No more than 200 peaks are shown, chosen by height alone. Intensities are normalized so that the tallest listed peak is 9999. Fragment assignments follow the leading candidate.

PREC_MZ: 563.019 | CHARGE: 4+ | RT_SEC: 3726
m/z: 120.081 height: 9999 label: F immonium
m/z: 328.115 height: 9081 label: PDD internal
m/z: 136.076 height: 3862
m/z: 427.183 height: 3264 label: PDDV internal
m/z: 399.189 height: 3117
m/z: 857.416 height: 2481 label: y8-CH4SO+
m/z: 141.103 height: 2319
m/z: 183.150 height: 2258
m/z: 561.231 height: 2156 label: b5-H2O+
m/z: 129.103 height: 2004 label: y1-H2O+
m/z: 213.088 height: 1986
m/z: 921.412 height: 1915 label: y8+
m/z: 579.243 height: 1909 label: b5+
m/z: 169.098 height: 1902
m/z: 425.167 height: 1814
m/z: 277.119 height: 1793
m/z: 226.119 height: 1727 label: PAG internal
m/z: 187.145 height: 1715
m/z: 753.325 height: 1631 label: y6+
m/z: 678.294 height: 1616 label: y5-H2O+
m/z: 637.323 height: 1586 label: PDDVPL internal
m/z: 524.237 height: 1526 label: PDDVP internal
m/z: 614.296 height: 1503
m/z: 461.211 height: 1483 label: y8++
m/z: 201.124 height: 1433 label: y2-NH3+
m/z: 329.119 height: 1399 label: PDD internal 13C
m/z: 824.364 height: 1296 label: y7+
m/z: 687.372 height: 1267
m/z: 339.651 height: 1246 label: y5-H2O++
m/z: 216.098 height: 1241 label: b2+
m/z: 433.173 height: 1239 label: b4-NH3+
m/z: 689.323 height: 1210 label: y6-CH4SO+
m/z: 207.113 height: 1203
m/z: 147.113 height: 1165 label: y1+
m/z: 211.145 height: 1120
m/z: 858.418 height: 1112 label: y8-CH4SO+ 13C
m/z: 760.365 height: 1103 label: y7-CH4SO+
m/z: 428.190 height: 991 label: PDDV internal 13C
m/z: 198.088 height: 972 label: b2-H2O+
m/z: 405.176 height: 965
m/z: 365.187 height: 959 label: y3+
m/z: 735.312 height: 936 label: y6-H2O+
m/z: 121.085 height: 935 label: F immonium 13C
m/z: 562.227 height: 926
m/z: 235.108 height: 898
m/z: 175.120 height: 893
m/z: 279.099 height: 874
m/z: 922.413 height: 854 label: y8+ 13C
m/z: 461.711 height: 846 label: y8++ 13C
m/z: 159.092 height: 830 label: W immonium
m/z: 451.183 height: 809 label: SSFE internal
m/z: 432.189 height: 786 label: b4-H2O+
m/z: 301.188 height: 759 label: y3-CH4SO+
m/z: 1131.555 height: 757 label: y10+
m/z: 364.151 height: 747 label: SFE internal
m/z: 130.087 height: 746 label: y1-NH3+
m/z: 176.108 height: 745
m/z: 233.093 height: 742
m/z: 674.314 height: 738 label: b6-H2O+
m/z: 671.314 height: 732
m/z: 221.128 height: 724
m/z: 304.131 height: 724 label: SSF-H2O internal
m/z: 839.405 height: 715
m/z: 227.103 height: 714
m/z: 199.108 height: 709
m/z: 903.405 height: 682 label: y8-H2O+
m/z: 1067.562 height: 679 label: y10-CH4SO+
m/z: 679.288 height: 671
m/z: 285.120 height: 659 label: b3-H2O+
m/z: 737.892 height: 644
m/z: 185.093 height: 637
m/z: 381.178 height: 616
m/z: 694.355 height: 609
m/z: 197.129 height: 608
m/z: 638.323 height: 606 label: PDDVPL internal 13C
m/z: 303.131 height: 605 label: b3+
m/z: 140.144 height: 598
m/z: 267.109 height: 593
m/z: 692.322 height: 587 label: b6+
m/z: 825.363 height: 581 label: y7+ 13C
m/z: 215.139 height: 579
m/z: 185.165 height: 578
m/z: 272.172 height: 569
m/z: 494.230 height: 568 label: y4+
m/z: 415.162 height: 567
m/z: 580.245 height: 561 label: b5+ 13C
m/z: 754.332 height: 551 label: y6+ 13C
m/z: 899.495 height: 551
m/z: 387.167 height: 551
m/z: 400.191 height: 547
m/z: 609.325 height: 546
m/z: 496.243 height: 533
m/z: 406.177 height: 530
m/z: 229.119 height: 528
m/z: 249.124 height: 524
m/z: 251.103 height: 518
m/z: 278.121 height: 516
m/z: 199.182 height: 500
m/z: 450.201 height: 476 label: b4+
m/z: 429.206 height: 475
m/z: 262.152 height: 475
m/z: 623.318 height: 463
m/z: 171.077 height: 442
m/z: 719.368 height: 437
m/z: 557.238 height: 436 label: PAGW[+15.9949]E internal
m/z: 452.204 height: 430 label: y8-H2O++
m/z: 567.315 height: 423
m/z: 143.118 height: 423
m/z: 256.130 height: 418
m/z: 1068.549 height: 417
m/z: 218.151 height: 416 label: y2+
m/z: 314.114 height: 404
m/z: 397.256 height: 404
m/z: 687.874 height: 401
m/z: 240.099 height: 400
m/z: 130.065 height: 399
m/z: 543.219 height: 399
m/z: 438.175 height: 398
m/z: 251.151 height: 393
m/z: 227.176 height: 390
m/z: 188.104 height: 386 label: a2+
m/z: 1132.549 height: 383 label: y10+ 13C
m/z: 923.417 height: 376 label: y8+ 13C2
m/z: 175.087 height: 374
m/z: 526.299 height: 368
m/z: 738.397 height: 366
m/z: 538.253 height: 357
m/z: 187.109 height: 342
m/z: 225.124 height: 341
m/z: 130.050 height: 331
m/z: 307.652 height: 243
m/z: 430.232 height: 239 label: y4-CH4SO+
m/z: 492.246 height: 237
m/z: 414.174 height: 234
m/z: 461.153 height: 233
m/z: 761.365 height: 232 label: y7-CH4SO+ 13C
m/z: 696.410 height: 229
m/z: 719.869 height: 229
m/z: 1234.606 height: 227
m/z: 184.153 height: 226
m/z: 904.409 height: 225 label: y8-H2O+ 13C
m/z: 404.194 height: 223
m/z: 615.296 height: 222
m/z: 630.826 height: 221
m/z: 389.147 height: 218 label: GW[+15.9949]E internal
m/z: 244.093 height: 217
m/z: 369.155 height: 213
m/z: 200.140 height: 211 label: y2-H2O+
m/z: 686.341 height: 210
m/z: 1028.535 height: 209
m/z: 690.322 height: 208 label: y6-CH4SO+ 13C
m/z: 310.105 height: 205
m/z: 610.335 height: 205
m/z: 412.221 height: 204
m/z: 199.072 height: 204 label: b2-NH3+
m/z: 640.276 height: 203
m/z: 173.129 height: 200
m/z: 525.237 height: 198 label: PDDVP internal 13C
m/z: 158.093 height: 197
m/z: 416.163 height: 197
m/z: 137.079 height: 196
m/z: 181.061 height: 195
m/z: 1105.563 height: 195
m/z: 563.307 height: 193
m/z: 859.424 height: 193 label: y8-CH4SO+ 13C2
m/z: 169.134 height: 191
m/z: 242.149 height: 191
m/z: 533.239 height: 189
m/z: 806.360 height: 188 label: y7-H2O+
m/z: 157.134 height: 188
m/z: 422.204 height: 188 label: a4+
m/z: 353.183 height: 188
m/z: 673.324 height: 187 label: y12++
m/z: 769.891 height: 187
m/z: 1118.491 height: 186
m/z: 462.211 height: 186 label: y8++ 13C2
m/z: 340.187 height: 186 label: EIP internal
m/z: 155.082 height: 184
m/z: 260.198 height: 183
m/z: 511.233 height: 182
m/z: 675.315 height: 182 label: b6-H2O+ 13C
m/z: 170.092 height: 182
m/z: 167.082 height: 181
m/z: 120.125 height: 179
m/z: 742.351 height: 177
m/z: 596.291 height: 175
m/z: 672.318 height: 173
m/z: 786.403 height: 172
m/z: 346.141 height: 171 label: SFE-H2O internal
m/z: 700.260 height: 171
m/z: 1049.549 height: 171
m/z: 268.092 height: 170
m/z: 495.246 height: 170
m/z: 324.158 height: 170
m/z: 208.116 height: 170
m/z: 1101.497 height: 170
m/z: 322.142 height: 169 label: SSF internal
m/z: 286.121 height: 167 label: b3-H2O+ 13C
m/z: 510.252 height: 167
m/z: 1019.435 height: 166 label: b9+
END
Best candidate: QSSFEIPDDVPLPAGW[+15.9949]EM[+15.9949]AK
Est. probability: 0.75
Precursor neutral mass: 2248.047 Da

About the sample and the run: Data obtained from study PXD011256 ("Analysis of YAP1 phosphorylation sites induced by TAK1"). The sample was prepared from Homo sapiens. Sample details: strain: HEK293T; material: cells; genotype: Flag-YAP with HA-TAK1 kinase-dead overexpression; extract: anti-Flag immunoprecipitate (YAP). The protease here was trypsin. These are HCD spectra acquired on LTQ Orbitrap Elite.